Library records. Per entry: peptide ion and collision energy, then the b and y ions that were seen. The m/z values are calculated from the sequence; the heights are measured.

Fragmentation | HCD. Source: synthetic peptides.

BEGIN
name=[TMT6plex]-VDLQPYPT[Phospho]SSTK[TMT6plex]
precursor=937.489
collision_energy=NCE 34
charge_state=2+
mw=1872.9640
  peak_mz Rel. Int.       Ion
=============================
  329.239       240        b1
  376.276       519        y1
  444.266       749        b2
  477.323       100        y2
  557.350       380        b3
  564.355        80        y3
  651.387       210        y4
  685.408       999        b4
  782.461        80        b5
  945.524       280        b6
 1430.713        50       y10
END

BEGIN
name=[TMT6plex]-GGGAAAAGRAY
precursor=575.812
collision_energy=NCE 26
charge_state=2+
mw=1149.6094
  peak_mz Rel. Int.       Ion
=============================
  182.081        60        y1
  253.118       150        y2
  287.192        50        b1
  449.756       999      b9^2
  472.272        80        b4
  485.275       549     b10^2
  537.278        80        y5
  543.309       210        b5
  608.315        80        y6
  614.346       420        b6
  679.352        80        y7
  685.383       230        b7
  742.405       160        b8
  864.432       120       y10
END

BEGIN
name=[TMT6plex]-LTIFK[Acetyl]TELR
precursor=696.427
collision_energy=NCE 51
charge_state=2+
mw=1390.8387
  peak_mz Rel. Int.       Ion
=============================
  175.119       999        y1
  288.203       599        y2
  343.254       689        b1
  417.246        60        y3
  444.302       999        b2
  518.293        40        y4
  557.386       470        b3
  688.399        40        y5
  704.454       180        b4
  835.467        40        y6
  874.560        50        b5
  948.551        20        y7
 1049.599        20        y8
END

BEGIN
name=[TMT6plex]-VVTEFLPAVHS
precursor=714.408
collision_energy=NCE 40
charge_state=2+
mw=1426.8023
  peak_mz Rel. Int.       Ion
=============================
  243.109       839        y2
  329.239       380        b1
  342.177        70        y3
  413.214        10        y4
  428.307       310        b2
  510.267        90        y5
  529.355       170        b3
  658.397       899        b4
  805.466       999        b5
  918.550       569        b6
 1015.603        40        b7
 1086.640        90        b8
 1185.708        10        b9
END

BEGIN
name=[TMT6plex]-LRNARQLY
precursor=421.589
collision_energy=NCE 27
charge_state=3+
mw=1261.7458
  peak_mz Rel. Int.       Ion
=============================
  182.081       999        y1
  250.181       400      b2^2
  295.165       100        y2
  307.203       175      b3^2
  343.254        25        b1
  420.772       524      b5^2
  484.801        50      b6^2
  650.362       125        y5
  764.405       125        y6
END

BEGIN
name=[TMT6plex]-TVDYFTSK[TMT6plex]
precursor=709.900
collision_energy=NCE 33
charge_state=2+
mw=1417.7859
  peak_mz Rel. Int.       Ion
=============================
  331.218       559        b1
  376.276       350        y1
  430.286       280        b2
  463.308       280        y2
  545.313       999        b3
  564.355       260        y3
  708.377       140        b4
  711.424       170        y4
  855.445        90        b5
  874.487       330        y5
  956.493        50        b6
  989.514       130        y6
 1043.525        30        b7
 1088.583        90        y7
END